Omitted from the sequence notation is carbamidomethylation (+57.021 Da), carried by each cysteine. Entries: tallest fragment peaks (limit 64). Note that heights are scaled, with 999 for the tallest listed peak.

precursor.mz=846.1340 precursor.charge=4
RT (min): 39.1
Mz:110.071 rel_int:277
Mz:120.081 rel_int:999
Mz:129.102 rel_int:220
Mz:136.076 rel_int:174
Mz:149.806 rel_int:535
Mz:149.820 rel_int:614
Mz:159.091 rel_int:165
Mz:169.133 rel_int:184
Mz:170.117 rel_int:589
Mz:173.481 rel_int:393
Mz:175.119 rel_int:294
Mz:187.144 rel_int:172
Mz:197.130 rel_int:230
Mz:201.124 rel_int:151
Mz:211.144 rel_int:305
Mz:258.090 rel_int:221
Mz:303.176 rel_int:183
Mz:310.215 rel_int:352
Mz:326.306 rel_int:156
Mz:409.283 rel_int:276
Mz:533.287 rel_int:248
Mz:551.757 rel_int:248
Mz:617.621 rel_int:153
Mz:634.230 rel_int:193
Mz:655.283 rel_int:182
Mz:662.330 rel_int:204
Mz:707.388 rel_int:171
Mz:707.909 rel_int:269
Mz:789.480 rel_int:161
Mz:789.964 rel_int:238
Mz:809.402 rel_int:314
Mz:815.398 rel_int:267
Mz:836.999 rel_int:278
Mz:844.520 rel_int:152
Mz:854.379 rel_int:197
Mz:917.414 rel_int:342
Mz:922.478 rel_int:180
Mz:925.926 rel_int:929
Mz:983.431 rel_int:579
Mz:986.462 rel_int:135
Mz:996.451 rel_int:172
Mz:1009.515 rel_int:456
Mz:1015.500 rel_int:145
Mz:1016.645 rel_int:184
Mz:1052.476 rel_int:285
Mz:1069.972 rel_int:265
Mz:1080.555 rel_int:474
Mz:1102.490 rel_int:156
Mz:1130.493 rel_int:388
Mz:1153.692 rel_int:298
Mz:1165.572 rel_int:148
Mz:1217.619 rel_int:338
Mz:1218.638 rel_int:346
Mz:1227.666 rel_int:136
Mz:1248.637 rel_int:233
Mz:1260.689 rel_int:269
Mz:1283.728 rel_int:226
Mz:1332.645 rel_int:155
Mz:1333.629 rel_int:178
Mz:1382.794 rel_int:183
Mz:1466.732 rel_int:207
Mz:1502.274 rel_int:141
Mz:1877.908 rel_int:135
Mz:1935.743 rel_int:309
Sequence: AQK(hib)HGMDEFISSNPCNFDHASLFEMVQR
Confidence: fairly high, 90%
Formula: C145H217N41O47S3
Theoretical neutral mass: 3380.5013 Da
Share of listed intensity explained: 40%
Cleavages seen: 15 of 27
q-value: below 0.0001
Source protein: Calcium-dependent secretion activator 1 (Cadps, Q80TJ1)
Protein positions: 662-689
Observed mass: 3380.507 Da
Order not shown by the fragments: A1-D7, S11-N13, P14-F17, M25-V26
Identified fragments:
120.08  imm F
925.93  y15++
983.43  b8
1080.56  y9
1009.52  y8
1130.49  b9
917.41  y15-NH3++
1217.62  y10
809.40  y6
175.12  y1
110.07  imm H
1069.97  y18++
533.29  y4
662.33  y5
854.38  b7
634.23  internal-PCNFD
303.18  y2
922.48  y7
1332.65  y11
617.62  y15+++

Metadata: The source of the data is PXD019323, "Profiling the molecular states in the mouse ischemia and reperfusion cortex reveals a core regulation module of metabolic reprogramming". Sample: Mus musculus. enzyme=trypsin. Fragment spectra were generated by HCD and measured on Q Exactive Plus.